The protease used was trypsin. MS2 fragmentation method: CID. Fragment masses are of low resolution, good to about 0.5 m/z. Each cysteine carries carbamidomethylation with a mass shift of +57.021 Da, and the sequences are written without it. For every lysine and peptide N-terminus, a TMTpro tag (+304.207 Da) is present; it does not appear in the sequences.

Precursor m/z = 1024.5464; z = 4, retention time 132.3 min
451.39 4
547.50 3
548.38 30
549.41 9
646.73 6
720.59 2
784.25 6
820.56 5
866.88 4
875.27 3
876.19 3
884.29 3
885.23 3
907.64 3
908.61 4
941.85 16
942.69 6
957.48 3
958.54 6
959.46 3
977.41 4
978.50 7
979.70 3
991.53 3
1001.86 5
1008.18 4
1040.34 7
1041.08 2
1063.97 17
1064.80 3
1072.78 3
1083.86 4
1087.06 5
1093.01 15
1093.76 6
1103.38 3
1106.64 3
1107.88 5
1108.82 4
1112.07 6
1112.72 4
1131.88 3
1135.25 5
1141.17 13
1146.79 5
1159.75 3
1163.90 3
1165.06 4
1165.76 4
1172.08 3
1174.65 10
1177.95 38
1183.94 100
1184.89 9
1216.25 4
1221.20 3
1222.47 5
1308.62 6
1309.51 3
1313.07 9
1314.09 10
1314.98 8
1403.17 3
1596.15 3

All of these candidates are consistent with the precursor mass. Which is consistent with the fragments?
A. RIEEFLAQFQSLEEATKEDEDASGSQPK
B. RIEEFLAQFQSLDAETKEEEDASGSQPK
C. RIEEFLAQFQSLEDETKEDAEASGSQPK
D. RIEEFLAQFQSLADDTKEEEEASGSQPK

Best fit: B
Per candidate, the matched b and y ions number 24 for A, 28 for B, 20 for C and 21 for D.

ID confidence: confident
Assigned peaks:
451.39  y1
548.38  y2
549.41  y2 isotope
820.56  y5
907.64  y6
941.85  b13++
1063.97  b22+++ or y14-NH3++
1093.01  b23+++
1093.76  y8
1165.06  y16++
1174.65  y26+++